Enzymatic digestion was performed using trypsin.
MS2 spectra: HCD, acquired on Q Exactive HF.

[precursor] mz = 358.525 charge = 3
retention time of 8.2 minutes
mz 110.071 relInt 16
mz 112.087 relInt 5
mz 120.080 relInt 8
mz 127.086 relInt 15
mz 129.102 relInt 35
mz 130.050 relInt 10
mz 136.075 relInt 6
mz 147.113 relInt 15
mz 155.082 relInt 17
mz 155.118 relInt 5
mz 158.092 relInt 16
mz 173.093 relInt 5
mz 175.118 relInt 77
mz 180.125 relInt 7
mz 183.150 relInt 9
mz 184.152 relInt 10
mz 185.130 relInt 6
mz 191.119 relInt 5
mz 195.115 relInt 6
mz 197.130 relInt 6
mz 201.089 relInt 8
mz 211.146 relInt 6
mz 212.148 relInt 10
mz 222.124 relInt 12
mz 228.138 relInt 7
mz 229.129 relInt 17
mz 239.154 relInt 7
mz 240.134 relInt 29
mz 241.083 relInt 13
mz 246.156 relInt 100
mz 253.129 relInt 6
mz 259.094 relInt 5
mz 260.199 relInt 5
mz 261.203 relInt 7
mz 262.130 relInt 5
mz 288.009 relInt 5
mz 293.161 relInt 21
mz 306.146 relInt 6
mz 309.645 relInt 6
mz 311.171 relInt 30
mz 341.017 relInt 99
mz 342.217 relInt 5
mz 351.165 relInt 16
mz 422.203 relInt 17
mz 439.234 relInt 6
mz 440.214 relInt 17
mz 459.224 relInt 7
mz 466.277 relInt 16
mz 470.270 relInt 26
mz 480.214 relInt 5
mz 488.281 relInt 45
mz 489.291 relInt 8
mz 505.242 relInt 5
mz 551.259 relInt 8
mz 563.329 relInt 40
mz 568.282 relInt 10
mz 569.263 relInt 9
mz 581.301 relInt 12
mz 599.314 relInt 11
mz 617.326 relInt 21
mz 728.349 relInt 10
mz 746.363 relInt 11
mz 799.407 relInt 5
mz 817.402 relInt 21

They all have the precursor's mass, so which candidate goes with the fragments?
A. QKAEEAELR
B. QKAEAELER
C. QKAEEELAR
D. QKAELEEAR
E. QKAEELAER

Final answer: C, QKAEEELAR. Compare the matched b and y ions: 5 for A, 4 for B, 7 for C, 5 for D and 5 for E.

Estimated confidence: near certain
Peak labels: 112.087 is immonium R-NH3, 120.080 is b2-H2O++, 158.092 is y1-NH3, 175.118 is y1, 180.125 is y3++, 185.130 is int LA, 229.129 is y2-NH3, 240.134 is b2-NH3, 241.083 is int EE-H2O, 246.156 is y2, 259.094 is int EE, 311.171 is b3-NH3, 342.217 is y3-NH3, 439.234 is b4-H2O, 440.214 is b4-NH3, 470.270 is y4-H2O, 488.281 is y4, 599.314 is y5-H2O, 617.326 is y5, 728.349 is y6-H2O, 746.363 is y6, 817.402 is y7